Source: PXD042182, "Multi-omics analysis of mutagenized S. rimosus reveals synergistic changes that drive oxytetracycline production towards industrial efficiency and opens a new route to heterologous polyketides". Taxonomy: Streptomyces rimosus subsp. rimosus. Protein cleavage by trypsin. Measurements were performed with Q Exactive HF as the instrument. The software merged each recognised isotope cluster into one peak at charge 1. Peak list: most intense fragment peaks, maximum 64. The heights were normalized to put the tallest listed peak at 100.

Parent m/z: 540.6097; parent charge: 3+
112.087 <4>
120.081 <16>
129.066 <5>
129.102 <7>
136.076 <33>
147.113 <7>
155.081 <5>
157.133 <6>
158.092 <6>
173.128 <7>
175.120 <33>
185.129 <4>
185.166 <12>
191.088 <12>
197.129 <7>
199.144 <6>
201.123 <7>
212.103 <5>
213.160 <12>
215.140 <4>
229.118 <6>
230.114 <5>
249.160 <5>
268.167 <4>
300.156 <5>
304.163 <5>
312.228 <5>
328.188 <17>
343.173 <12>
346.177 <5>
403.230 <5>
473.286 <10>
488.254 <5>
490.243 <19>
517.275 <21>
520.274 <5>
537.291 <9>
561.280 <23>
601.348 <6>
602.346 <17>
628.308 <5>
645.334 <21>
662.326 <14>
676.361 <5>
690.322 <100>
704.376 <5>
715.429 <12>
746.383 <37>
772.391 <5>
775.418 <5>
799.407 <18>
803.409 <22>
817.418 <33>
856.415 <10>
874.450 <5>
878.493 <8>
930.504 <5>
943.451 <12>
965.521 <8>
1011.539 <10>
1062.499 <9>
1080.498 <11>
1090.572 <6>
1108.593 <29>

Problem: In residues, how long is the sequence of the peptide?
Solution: 14 residues.

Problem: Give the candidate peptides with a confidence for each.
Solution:
1) RADFAEIATQNVER: 99%

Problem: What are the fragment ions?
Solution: {"690.322": "b6", "746.383": "y6", "817.418": "y7", "175.120": "y1", "561.280": "b5", "803.409": "b7", "517.275": "y4", "645.334": "y5", "490.243": "b4", "799.407": "y7-H2O", "120.081": "immonium F", "662.326": "a6", "343.173": "b3", "201.123": "internal VE-CO", "158.092": "y1-NH3", "157.133": "internal IA-CO", "229.118": "internal VE", "628.308": "y5-NH3", "212.103": "internal TQ-H2O", "775.418": "a7", "230.114": "internal TQ", "874.450": "b8", "488.254": "b9²⁺", "403.230": "y3", "930.504": "y8", "304.163": "y2", "185.129": "internal IA", "112.087": "immonium R-NH3"}

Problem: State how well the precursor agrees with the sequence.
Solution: The m/z should be 540.6094 in theory, so the error is +0.6 ppm.